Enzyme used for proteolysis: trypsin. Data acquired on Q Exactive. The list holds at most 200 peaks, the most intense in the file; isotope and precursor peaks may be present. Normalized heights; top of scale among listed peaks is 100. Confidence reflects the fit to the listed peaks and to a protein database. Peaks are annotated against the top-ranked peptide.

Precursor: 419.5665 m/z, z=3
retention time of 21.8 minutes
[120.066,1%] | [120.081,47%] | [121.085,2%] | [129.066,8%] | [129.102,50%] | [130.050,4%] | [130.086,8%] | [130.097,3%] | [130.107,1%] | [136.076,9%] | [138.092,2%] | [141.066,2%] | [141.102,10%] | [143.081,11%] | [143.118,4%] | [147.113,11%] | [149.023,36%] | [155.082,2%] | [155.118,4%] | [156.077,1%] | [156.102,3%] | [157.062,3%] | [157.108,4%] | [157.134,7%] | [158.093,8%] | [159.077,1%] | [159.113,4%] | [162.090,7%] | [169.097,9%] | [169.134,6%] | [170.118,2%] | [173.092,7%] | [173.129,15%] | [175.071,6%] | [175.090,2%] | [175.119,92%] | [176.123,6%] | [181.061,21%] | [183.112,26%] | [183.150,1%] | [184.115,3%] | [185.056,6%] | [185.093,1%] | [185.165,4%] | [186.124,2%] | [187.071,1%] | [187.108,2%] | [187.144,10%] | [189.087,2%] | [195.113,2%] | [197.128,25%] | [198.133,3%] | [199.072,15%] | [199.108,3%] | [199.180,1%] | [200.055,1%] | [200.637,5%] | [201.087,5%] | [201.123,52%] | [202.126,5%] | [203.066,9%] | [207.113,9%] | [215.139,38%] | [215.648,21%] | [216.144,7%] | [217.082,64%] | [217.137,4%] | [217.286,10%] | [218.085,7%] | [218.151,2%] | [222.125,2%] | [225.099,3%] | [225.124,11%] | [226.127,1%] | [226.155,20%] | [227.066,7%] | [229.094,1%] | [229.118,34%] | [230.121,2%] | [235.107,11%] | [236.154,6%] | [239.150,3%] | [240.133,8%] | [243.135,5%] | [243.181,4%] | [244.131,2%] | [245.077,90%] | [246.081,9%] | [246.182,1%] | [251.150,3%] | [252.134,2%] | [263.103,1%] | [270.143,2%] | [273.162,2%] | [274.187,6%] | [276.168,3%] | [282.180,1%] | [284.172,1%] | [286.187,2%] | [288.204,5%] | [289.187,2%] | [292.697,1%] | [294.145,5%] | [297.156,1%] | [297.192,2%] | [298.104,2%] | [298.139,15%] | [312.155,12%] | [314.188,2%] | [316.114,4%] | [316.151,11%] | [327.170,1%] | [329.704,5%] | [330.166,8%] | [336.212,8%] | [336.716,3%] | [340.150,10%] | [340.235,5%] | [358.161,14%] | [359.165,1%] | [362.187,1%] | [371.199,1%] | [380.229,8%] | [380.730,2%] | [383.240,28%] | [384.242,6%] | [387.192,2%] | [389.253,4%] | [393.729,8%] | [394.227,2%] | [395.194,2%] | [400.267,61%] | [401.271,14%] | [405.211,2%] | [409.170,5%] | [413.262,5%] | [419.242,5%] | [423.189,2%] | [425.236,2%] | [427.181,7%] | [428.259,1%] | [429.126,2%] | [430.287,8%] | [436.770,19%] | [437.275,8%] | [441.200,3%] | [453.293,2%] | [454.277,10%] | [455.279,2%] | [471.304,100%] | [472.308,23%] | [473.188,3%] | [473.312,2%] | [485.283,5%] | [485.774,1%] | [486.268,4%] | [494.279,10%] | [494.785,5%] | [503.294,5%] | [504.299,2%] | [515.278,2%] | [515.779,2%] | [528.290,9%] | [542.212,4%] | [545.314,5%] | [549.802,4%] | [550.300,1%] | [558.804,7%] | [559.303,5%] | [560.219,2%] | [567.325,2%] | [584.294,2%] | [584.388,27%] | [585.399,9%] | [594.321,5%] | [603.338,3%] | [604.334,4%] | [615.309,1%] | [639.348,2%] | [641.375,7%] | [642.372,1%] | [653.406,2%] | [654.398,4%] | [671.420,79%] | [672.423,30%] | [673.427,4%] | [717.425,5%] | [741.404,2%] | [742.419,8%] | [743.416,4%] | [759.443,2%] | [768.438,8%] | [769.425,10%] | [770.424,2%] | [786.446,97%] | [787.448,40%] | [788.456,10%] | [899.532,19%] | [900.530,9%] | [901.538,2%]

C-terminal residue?
Arginine (R)

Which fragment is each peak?
175.119 is y1; 400.267 is y3; 200.637 is y3^2; 471.304 is y4; 236.154 is y4^2; 584.388 is y5; 292.697 is y5^2; 671.420 is y6; 336.212 is y6^2; 786.446 is y7; 393.729 is y7^2; 899.532 is y8; 229.118 is b2; 358.161 is b3; 157.108 is y1-H2O; 158.093 is y1-NH3; 286.187 is y2-NH3; 383.240 is y3-NH3; 453.293 is y4-H2O; 454.277 is y4-NH3; 653.406 is y6-H2O; 654.398 is y6-NH3; 768.438 is y7-H2O; 769.425 is y7-NH3; 340.150 is b3-H2O; 201.123 is a2; 330.166 is a3; 141.102 is internal AP-CO; 169.097 is internal AP; 175.071 is internal DS-CO; 185.056 is internal DS-H2O; 203.066 is internal DS; 215.139 is internal EI-CO; 217.082 is internal DE-CO; 225.124 is internal EI-H2O; 226.155 is internal PK; 227.066 is internal DE-H2O; 243.135 is internal EI; 245.077 is internal DE; 282.180 is internal IAP; 297.192 is internal APK; 298.139 is internal IDS-H2O; 316.151 is internal IDS; 473.188 is internal DEID; 176.123 is y1 iso1; 202.126 is a2 iso1; 216.144 is internal EI-CO iso1; 218.085 is internal DE-CO iso1; 226.127 is internal EI-H2O iso1; 230.121 is b2 iso1; 246.081 is internal DE iso1; 336.716 is y6^2 iso1; 359.165 is b3 iso1; 384.242 is y3-NH3 iso1; 394.227 is y7^2 iso1; 401.271 is y3 iso1; 455.279 is y4-NH3 iso1; 472.308 is y4 iso1; 473.312 is y4 iso2; 672.423 is y6 iso1; 673.427 is y6 iso2; 770.424 is y7-NH3 iso1; 787.448 is y7 iso1; 788.456 is y7 iso2; 900.530 is y8 iso1; 901.538 is y8 iso2

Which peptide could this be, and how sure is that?
IDEIDSIAPKR
Certainty: 0.99

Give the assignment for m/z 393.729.
m/z 393.729 = y7^2; the last 7 residues (DSIAPKR), charge 2+.

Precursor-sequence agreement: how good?
The theoretical m/z is 419.5663, which gives an error of +0.4 ppm.